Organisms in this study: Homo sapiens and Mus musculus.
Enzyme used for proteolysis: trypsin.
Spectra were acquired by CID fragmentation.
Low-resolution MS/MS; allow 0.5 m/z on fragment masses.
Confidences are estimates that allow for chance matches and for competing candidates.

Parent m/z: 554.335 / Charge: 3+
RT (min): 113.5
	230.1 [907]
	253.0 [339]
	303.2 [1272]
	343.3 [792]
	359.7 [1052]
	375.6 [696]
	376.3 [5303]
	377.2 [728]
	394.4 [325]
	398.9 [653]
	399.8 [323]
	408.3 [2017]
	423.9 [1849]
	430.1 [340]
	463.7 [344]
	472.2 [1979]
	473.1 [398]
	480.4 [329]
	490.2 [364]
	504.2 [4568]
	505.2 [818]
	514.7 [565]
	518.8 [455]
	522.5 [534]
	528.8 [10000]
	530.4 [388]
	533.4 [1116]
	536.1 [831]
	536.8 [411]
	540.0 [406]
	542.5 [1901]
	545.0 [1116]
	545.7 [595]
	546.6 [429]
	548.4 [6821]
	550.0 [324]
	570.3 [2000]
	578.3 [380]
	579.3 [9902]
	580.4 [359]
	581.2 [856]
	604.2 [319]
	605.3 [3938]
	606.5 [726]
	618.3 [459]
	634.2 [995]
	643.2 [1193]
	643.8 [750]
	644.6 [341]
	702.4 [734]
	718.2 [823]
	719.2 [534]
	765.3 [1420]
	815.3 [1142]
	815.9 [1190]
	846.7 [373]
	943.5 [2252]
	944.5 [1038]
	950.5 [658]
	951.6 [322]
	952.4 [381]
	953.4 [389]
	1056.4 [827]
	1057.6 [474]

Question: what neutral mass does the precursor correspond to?
Applying (m/z − 1.00728) × 3 yields 1659.983 Da.

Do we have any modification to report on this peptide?
Yes, a TMT 6/10/11-plex tag on the N-terminus and a TMT 6/10/11-plex tag on K10.

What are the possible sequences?
[TMT6plex]-LEETIQITQK[TMT6plex], 99%

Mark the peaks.
ion	m/z
y3²⁺	303.2
b1	343.3
y4²⁺	359.7
y1	376.3
y1+i	377.2
b5²⁺	408.3
y5²⁺	423.9
b2 or b6²⁺	472.2
y6²⁺	480.4
y2	504.2
y2+i	505.2
b7²⁺	528.8
prec-H2O³⁺	548.4
b8-H2O²⁺	570.3
b8²⁺	579.3
y3	605.3
b9-H2O²⁺	634.2
b9²⁺	643.2
b4	702.4
y4	718.2
b5	815.3
b6	943.5
b6+i	944.5
b7	1056.4

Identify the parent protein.
Vacuolar protein sorting-associated protein 8 homolog (VPS8, Q8N3P4, Homo sapiens), residues 1056 to 1065 (not unique: other genes encoding it, 1).

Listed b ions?
b1, b4, b5, b6, b7, b8 and b9.

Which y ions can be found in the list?
y1, y2, y3, y4, y5 and y6.